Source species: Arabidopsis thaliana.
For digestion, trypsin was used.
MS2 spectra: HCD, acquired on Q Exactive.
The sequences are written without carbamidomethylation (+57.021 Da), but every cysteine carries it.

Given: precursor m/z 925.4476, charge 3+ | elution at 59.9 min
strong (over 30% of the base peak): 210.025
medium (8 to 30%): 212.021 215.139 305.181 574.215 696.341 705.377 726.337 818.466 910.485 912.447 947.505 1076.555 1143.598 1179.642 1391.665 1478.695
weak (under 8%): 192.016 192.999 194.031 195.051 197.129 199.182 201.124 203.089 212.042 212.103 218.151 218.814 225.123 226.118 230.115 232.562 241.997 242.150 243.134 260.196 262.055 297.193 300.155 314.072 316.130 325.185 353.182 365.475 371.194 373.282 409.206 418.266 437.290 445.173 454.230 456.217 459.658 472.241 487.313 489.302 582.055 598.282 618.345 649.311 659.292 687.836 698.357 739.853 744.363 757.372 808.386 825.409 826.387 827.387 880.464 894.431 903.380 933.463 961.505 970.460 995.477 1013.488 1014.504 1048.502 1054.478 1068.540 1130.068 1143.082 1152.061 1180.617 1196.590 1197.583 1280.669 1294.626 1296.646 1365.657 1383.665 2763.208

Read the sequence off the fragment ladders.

Precursor: m/z 925.4476; charge: 3+; neutral mass: 2773.321 Da.

y ladder, read from the C-terminal end, beginning with water plus a proton (19.018):
y2 218.151: +199.133 = possibly A + K (order not shown)
y3 305.181: +87.030 = S
y4 418.266: +113.085 = L/I
y5 489.302: +71.036 = A
y6 618.345: +129.043 = E
y7 705.377: +87.032 = S
y8 818.466: +113.089 = L/I
y9 947.505: +129.039 = E
y10 1076.555: +129.050 = E
y(n) 1294.626: +218.071 = possibly A + M(+15.99), or M + S (order not shown)
y(n) 1391.665: +97.039 = P
y(n) 1478.695: +87.030 = S
MH+ - last y ion: 1295.63 = a stretch that the mass alone does not identify

b ladder from the N-terminus, baseline proton = 1.007:
b2 243.134: +242.127 = possibly E + L/I, or K + N (order not shown)
b3 371.194: +128.060 = Q
b4 472.241: +101.047 = T
b(n) 1068.540: +596.299 = a stretch that the mass alone does not identify
b(n) 1197.583: +129.043 = E
b(n) 1296.646: +99.063 = V
b(n) 1383.665: +87.019 = S

These steps get as far as <gap 242.127>QT<gap 596.299>EVSP<gap 218.071>EELSEALS<gap 199.133>, leaving the gaps open. Leu and Ile weigh the same, so both are written L.

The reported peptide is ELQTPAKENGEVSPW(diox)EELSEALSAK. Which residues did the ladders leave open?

242.127 Da is EL, whose residues add up to 242.127.
596.299 Da is PAKENG, whose residues add up to 596.292.
218.071 Da is W(diox), whose residues add up to 218.069.
199.133 Da is AK, whose residues add up to 199.132.
Whole peptide: calculated 2773.329 Da, measured 2773.321.

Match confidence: fairly high
Fragment matches: y(2)-NH3 (201.124), a(2) (215.139), y(2) (218.151), b(2)-H2O (225.123), b(2) (243.134), PAK internal (297.193), y(3) (305.181), b(3)-H2O (353.182), b(3) (371.194), y(4) (418.266), PW(diox)E internal (445.173), b(4)-H2O (454.230), b(4) (472.241), y(5) (489.302), PW(diox)EE internal (574.215), y(6) (618.345), y(12)-NH3++ (687.836), y(12)++ (696.341), y(7) (705.377), y(13)++ (739.853), y(8) (818.466), y(9) (947.505), b(10) (1068.540), y(10) (1076.555), y(21)++ (1152.061), b(11) (1197.583), y(11) (1294.626), b(12) (1296.646), b(13)-H2O (1365.657), b(13) (1383.665), y(12) (1391.665), y(13) (1478.695)